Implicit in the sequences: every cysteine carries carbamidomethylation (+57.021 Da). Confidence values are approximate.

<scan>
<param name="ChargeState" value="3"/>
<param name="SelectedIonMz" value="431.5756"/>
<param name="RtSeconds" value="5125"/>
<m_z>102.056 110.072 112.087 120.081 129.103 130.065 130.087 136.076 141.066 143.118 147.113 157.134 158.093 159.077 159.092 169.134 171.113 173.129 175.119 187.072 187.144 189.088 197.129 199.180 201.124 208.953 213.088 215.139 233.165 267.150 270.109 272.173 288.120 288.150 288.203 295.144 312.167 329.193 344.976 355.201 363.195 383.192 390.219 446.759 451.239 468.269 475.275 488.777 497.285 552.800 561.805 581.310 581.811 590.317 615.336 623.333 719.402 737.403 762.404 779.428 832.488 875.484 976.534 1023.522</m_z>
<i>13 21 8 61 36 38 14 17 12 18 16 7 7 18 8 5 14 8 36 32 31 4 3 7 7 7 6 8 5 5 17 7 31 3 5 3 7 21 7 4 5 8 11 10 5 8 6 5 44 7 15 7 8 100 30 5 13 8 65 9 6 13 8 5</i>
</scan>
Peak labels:
175.119 y1
272.173 y2
329.193 y3
779.428 y6
390.219 y6++
446.759 y7++
497.285 y8++
561.805 y9++
590.317 y10++
171.113 b2
158.093 y1-NH3
312.167 y3-NH3
468.269 y4-NH3
615.336 y5-NH3
762.404 y6-NH3
875.484 y7-NH3
976.534 y8-NH3
488.777 y8-NH3++
552.800 y9-H2O++
581.310 y10-H2O++
581.811 y10-NH3++
383.192 b4-H2O
143.118 a2
159.077 internal GE-CO
187.072 internal GE
187.144 internal TI-CO
197.129 internal TI-H2O
215.139 internal TI
267.150 internal FF-CO
270.109 internal GET-H2O
288.120 internal GET
295.144 internal FF
102.056 imm. E
112.087 imm. R-NH3
120.081 imm. F
Sequence: IGETIFFRGPR, probability 99%
Modifications: none
Elemental formula: C60H93N17O15
Precursor mass error: +1.0 ppm
Matched intensity: 70%
Bonds covered: 8 of 10
Source protein: NADH-cytochrome b5 reductase 2 (CYB5R2, Q6BCY4)
Order taken from the database: F6-R8

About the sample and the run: Species sampled: Homo sapiens. The digest was prepared with trypsin. Note that fragmentation was by HCD.